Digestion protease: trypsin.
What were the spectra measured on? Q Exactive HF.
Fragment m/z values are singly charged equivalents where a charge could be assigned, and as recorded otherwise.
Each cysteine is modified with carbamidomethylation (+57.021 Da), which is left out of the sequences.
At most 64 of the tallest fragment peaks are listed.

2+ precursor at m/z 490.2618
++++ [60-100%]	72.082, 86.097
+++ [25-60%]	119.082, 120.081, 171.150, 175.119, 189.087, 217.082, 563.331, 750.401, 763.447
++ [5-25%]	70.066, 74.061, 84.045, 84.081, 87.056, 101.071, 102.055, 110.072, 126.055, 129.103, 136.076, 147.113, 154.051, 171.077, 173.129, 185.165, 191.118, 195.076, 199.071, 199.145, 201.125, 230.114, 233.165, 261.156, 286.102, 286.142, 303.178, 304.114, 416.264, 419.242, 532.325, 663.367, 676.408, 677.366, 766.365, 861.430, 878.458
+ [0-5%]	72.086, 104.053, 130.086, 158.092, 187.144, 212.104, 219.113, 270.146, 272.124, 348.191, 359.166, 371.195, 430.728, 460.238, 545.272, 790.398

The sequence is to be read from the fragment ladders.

Neutral precursor mass: 978.509 Da, from m/z 490.2618 at charge 2+.

y ladder as read from the C-terminus, with water plus a proton (19.018) as the base:
y1 175.119: +156.101 = R
y3 419.242: +244.123 = a mass that would fit F + P, or L/I + M
y4 532.325: +113.083 = L/I
y5 663.367: +131.042 = M
y6 750.401: +87.034 = S
y7 878.458: +128.057 = Q
MH+ - last y ion: 101.06 = T

Reading, N- to C-terminus: TQSML<gap 244.123>R (unresolved stretches are given as masses). L stands for leucine or isoleucine, which have the same mass.

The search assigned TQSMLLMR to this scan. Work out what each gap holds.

LM weighs 244.125, for the gap of 244.123.
The whole peptide comes to 978.499 Da, against 978.509 measured.

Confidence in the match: strong, 90%
Annotation: 86.097 [L/I immonium], 750.401 [y6], 175.119 [y1], 74.061 [a1], 230.114 [b2], 84.045 [Q-NH3 immonium], 878.458 [y7], 101.071 [Q immonium], 663.367 [y5], 419.242 [y3], 532.325 [y4], 861.430 [y7-NH3], 212.104 [b2-H2O], 430.728 [y7-H2O++], 104.053 [M immonium], 158.092 [y1-NH3]
Likely also present: SESLFLQR, charge 2, m/z 490.26; its peaks: 217.082 [b2], 303.178 [y2], 304.114 [b3], 416.264 [y3], 563.331 [y4], 763.447 [y6]